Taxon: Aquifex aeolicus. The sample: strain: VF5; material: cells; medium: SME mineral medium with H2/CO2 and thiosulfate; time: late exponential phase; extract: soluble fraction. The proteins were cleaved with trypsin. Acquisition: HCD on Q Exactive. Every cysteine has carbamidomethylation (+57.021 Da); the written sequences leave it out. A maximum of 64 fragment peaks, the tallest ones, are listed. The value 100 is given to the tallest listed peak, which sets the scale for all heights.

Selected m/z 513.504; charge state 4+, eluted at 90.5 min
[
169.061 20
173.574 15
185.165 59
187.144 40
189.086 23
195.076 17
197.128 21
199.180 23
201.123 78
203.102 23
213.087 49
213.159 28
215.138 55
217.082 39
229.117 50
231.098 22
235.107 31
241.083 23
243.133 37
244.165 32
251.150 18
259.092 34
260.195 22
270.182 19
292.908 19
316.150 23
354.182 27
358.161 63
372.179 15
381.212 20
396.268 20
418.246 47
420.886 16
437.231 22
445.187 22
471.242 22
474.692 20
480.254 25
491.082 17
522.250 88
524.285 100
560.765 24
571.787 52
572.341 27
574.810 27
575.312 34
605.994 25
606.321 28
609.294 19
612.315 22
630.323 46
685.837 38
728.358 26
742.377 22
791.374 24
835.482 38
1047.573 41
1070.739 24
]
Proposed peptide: VEELSSEETPDFKHYIK [good, 90%]
Chemical formula: C92H139N21O32
Calculated monoisotopic mass: 2049.9895 Da
Explained intensity: 31%
Bonds covered: 7 of 16
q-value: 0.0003
Measured neutral mass: 2049.987 Da
Assigned peaks: {"260.195": "y2", "835.482": "y6", "418.246": "y6^2", "1047.573": "y8", "524.285": "y8^2", "574.810": "y9^2", "229.117": "b2", "358.161": "b3", "471.242": "b4", "630.323": "y10-H2O^2", "201.123": "a2", "372.179": "int EEL", "575.312": "y9^2 iso1"}